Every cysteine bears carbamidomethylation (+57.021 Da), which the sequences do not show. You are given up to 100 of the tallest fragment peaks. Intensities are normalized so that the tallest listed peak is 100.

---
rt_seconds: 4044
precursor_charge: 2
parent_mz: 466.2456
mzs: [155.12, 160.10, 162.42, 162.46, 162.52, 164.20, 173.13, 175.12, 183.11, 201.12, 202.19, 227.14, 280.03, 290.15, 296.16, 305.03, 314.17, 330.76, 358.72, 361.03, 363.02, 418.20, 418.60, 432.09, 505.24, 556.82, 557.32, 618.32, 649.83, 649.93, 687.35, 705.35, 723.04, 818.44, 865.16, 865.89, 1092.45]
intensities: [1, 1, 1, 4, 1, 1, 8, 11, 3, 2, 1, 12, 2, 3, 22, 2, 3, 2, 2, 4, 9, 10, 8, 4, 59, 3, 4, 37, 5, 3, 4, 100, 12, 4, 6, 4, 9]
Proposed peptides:
1. [Acetyl]-ALSLSQDR, firm
Modified residues: acetylation on the N-terminus
Monoisotopic mass: 930.4771 Da
Bond coverage: 7 of 7
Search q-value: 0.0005
Precursor neutral mass: 930.477 Da
Residues the ladder does not order: none
Matched peaks: [(175.12, "y1"), (290.15, "y2"), (418.20, "y3"), (505.24, "y4"), (618.32, "y5"), (705.35, "y6"), (818.44, "y7"), (227.14, "b2"), (314.17, "b3"), (687.35, "y6-18"), (296.16, "b3-18"), (173.13, "internal LS-28"), (183.11, "internal LS-18"), (201.12, "internal LS")]

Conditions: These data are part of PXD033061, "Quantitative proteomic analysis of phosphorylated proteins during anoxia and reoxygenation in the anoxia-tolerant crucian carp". In terms of species, the sample is from Carassius carassius. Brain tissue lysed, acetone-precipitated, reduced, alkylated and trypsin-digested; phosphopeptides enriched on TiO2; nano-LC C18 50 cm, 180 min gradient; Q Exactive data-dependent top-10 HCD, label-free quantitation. The sample: material: brain; extract: phosphopeptides (TiO2 enrichment). The protease used was trypsin. Measurements were performed with Q Exactive as the instrument.